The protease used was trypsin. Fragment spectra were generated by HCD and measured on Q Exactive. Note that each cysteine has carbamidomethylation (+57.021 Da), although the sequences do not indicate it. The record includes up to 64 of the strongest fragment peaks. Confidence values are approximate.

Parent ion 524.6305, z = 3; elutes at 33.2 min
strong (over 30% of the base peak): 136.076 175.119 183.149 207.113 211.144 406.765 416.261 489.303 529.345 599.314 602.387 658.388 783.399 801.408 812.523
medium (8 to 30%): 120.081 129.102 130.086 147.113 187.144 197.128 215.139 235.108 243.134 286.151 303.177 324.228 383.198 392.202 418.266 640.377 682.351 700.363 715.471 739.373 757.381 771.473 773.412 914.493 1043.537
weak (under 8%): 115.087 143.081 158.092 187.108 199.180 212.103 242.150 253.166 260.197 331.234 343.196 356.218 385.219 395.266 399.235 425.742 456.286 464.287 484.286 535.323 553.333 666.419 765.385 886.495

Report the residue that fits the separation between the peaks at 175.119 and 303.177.
The gap equals 128.058 and corresponds to glutamine (Q), which has a residue mass of 128.059.

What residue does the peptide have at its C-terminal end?
Arginine, i.e. R.

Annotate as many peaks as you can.
175.119 y1
303.177 y2
416.261 y3
529.345 y4
658.388 y5
771.473 y6
385.219 b3
484.286 b4
599.314 b5
700.363 b6
801.408 b7
914.493 b8
1043.537 b9
158.092 y1-17
286.151 y2-17
399.235 y3-17
640.377 y5-18
253.166 b2-17
682.351 b6-18
783.399 b7-18
392.202 b7-18^2+
773.412 a7
886.495 a8
356.218 internal IEL

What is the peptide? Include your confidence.
LRDVDTTIELLQR
Match confidence: near certain
Likely also present: YAPLIASALK/2 at m/z 523.82, with y1 147.113, b2 235.108, y2 260.197, y3 331.234, y4 418.266, y5 489.303, y6 602.387, y7 715.471, y8 812.523